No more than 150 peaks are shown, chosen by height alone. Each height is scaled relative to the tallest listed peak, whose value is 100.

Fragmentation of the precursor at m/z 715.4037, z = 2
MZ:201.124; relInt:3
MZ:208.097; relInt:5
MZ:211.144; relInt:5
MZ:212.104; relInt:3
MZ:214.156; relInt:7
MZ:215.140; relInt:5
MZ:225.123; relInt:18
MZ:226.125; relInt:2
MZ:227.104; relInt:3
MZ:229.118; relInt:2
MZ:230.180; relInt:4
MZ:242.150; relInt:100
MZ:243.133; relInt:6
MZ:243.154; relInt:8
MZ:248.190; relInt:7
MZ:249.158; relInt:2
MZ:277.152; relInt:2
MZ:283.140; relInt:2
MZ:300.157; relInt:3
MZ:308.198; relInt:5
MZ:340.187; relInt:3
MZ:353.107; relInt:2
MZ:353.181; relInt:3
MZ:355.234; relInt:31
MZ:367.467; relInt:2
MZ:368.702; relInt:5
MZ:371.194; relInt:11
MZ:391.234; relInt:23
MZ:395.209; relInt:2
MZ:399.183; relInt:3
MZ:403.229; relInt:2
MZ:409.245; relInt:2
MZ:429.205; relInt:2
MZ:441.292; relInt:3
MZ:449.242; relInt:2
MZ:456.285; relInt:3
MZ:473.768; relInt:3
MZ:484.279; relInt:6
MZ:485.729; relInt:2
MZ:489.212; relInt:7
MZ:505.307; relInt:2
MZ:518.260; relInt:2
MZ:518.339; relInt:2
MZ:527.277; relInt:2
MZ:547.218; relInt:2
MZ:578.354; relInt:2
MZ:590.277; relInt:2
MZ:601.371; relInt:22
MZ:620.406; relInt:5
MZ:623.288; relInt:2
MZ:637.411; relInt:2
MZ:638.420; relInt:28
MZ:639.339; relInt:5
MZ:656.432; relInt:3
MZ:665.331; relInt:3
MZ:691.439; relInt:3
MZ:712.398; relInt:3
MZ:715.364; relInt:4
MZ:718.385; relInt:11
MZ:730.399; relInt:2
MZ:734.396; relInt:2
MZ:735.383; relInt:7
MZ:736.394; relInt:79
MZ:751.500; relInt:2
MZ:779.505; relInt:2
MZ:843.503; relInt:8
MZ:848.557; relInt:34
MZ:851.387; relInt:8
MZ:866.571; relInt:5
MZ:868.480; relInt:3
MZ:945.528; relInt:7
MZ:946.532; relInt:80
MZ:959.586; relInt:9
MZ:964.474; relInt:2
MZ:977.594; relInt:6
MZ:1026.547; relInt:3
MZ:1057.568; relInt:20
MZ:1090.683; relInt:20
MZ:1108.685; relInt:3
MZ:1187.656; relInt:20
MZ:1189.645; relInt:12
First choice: IQLEPLPPLT[+79.9663]PK[+4.0251]
Probability correct: 0.99
Modified residues: phosphorylation on T10 and a SILAC label on K12 | Elemental formula: C64H105[2H]4N14O20P | Calculated mass: 1428.7931 Da | Precursor error: -0.2 ppm | Backbone bonds with an ion: 7 of 11 | Protein: Terminal uridylyltransferase 7 (TUT7, Q5VYS8) | Protein positions: 985-996 | Neutral mass: 1428.793 Da
What each peak is:
- PL internal, 211.14
- a2+, 214.16
- LE-CO internal, 215.14
- b2-NH3+, 225.12
- b2-NH3+ isotope, 226.13
- EP internal, 227.10
- y2-H2O+, 230.18
- b2+, 242.15
- LE internal, 243.13
- b2+ isotope, 243.15
- y2+, 248.19
- PLP internal, 308.20
- LEP internal, 340.19
- QLE-H2O internal, 353.18
- b3+, 355.23
- y6++, 368.70
- QLE internal, 371.19
- y3+, 429.21
- a4+, 456.29
- y8++, 473.77
- b4+, 484.28
- PPLT[+79.9663] internal, 489.21
- PLPPL internal, 518.34
- y6-H3PO4+, 638.42
- y5+, 639.34
- y6-H2O+, 718.39
- y6+, 736.39
- y7-H3PO4+, 751.50
- y8-H3PO4+, 848.56
- y8+, 946.53
- y9-H3PO4+, 977.59
- y9-H2O+, 1057.57
- y10-H3PO4+, 1090.68

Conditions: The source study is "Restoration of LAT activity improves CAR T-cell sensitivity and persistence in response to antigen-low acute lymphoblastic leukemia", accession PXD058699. The biological material was derived from Homo sapiens. Digestion enzyme: trypsin. Instrument used: Q Exactive HF-X. Note that fragments of known charge are reported as if singly charged.